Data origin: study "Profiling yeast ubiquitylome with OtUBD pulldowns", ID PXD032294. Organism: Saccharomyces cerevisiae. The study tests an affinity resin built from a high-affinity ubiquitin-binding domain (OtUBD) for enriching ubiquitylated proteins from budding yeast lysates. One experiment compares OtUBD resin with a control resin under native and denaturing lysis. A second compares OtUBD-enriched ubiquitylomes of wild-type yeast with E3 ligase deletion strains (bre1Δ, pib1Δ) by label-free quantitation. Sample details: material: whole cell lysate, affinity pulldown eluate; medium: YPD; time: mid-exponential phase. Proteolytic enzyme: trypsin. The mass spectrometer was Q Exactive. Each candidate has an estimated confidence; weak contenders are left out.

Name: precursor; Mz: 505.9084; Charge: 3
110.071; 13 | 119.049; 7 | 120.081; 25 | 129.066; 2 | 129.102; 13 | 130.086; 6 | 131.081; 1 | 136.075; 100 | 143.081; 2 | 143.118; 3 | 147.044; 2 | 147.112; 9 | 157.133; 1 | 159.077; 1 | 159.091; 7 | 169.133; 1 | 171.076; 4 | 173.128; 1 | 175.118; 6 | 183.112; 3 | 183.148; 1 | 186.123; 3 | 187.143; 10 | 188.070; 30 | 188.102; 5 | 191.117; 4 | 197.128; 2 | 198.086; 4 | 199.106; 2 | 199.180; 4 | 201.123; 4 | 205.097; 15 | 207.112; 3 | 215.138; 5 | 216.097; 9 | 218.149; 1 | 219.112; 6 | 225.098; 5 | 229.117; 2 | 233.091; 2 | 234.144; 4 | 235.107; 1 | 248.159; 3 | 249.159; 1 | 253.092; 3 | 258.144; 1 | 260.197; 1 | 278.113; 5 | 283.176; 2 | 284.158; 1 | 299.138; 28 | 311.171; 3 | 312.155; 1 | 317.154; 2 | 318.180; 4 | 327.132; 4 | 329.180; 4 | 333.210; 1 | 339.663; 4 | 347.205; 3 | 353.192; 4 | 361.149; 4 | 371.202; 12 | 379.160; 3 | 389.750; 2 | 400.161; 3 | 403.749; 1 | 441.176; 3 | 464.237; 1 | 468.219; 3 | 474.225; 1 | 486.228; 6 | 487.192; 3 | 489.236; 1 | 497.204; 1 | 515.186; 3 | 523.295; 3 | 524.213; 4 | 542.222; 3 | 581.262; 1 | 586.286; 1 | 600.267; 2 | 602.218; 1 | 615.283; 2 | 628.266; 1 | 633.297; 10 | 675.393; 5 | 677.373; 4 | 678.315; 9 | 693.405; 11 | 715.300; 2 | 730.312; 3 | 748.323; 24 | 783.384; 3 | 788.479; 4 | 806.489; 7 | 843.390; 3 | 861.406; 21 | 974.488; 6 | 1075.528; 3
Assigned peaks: 147.112 y1, 234.144 y2, 371.202 y3, 486.228 y4, 633.297 y5, 317.154 y5++, 748.323 y6, 861.406 y7, 974.488 y8, 1075.528 y9, 327.132 b2, 441.176 b3, 542.222 b4, 129.102 y1-H2O, 130.086 y1-NH3, 353.192 y3-H2O, 468.219 y4-H2O, 235.107 y4-NH3++, 615.283 y5-H2O, 730.312 y6-H2O, 843.390 y7-H2O, 586.286 y10-H2O++, 524.213 b4-H2O, 299.138 a2, 187.143 internal-TL-CO, 188.102 internal-NT-CO, 197.128 internal-TL-H2O, 198.086 internal-NT-H2O, 201.123 internal-LD-CO, 215.138 internal-TL, 216.097 internal-NT, 225.098 internal-HS, 229.117 internal-LD, 253.092 internal-DH, 278.113 internal-YN, 311.171 internal-NTL-H2O, 329.180 internal-NTL, 361.149 internal-YNT-H2O, 379.160 internal-YNT, 400.161 internal-FDH, 487.192 internal-FDHS, 515.186 internal-DFDH, 110.071 immonium H, 120.081 immonium F, 136.075 immonium Y
Call: YYNTLLDFDHSK [99%]
Chemical formula: C70H98N16O22
Calculated mass: 1514.7042 Da
Precursor error: -0.5 ppm
Explained intensity: 66%
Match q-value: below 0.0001
Taxon: Saccharomyces cerevisiae
Measured neutral mass: 1514.703 Da
Order not fixed by the main ion series: none